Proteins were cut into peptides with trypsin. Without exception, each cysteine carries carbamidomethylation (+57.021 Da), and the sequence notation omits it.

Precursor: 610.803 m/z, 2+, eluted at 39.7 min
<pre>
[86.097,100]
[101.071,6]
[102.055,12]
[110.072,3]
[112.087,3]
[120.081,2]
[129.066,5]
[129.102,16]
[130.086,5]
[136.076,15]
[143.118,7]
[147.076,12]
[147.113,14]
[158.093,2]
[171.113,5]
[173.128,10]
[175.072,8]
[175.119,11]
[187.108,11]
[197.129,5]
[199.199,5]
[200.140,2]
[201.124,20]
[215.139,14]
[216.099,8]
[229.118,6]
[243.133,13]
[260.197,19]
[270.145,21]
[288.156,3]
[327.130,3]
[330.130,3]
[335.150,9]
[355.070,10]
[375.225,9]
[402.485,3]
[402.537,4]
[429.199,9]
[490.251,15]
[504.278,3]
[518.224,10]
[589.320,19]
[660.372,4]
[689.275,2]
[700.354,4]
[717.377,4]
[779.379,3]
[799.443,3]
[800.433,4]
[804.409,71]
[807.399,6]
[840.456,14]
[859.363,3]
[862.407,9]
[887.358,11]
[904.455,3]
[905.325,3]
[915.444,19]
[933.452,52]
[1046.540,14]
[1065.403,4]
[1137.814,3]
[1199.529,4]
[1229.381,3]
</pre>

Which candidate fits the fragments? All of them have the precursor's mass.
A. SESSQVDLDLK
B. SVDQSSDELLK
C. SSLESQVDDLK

It is C, SSLESQVDDLK. In terms of matched b and y ions, the counts are 3 for A, 3 for B and 11 for C.

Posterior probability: 0.99
Peak labels: 86.097 = L/I immonium, 101.071 = Q immonium, 102.055 = E immonium, 129.102 = y1-H2O, 130.086 = y1-NH3, 147.076 = a2, 147.113 = y1, 173.128 = SL-CO internal, 175.072 = b2, 201.124 = SL internal, 215.139 = LE-CO internal, 216.099 = SQ internal, 229.118 = DL internal, 243.133 = LE internal, 260.197 = y2, 270.145 = b3-H2O, 288.156 = b3, 330.130 = VDD internal, 375.225 = y3, 490.251 = y4, 589.320 = y5, 700.354 = y6-NH3, 717.377 = y6, 804.409 = y7, 915.444 = y8-H2O, 933.452 = y8, 1046.540 = y9